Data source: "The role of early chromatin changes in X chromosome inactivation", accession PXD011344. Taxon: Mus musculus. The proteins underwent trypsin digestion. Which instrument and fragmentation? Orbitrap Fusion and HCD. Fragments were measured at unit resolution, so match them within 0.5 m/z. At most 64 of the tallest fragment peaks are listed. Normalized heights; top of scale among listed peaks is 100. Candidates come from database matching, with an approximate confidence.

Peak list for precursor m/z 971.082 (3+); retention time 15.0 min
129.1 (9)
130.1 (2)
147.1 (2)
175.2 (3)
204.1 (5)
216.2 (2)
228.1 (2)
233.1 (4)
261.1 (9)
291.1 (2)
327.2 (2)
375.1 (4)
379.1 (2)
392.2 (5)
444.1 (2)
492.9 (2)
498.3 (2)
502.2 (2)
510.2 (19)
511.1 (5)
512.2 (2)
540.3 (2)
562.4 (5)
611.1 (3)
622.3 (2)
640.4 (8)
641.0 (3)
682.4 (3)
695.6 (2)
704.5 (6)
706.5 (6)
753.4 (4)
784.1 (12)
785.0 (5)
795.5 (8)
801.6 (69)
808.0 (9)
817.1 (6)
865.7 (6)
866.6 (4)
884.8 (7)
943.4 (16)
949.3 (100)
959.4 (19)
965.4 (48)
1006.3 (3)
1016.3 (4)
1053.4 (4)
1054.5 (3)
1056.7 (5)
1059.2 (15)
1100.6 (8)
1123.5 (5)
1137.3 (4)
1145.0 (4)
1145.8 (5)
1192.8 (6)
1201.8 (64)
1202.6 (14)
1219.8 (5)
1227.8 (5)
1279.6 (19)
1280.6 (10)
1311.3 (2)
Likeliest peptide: MENC(+31.99)LGDSRHEAEKPETSENTETSGK (fairly high)
Formula: C113H183N35O51S2; Theoretical neutral mass: 2910.2244 Da; Explained intensity: 53%; Protein's organism: Mus musculus; Observed mass: 2910.224 Da; Order not fixed by the main ion series: M1-E2, L5-D7, S8-E13, P15-E16, T17-N20, T21-E22
Assignments:
y1-H2O	129.1
y1	147.1
y2	204.1
a2	233.1
b2	261.1
y3	291.1
b3	375.1
y4	392.2
b4	510.2
b4 M+1	511.1
y6	622.3
y12++	640.4
y13++	704.5
y22+++	801.6
b14-H2O++	808.0
b14++	817.1
prec-H2O+++	965.4
y10	1053.4
y10 M+1	1054.5
y19++	1059.2
y22++	1201.8
y12	1279.6
y12 M+1	1280.6
b23++	1311.3